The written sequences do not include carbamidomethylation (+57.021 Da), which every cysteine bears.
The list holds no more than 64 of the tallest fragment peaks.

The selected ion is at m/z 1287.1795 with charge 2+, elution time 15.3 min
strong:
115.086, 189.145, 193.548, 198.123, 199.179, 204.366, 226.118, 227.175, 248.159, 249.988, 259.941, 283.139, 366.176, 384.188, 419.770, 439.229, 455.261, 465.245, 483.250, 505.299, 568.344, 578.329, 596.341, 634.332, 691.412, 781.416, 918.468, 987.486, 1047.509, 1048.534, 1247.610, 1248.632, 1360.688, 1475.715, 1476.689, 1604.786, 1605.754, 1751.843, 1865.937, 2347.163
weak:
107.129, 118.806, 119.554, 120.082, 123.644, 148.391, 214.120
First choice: LLPQGTVIFEDISIEHFEGTVTK (99%)
Modified residues: none
Formula: C118H185N27O37
Calculated monoisotopic mass: 2572.3425 Da
Error: +0.8 ppm
Bond coverage: 12 of 22
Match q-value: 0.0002
Neutral mass: 2572.344 Da
Residues whose order the peaks leave open: P3-I8, S13-I14, G19-V21, T22-K23
Explained peaks: 120.082 [imm(F)], 199.179 [a2], 227.175 [b2], 248.159 [y2], 283.139 [int PQG], 384.188 [int PQGT], 505.299 [y5], 596.341 [int PQGTVI], 634.332 [y6], 691.412 [b7-H2O], 781.416 [y7], 918.468 [y8], 1047.509 [y9], 1247.610 [y11], 1360.688 [y12], 1475.715 [y13], 1604.786 [y14], 1751.843 [y15], 2347.163 [y21]

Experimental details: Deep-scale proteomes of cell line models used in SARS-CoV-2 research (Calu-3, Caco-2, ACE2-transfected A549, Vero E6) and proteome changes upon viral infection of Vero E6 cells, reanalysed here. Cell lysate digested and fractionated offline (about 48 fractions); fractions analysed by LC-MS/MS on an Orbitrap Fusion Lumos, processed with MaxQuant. The peptides result from digestion with trypsin. Data acquired on Orbitrap Fusion Lumos.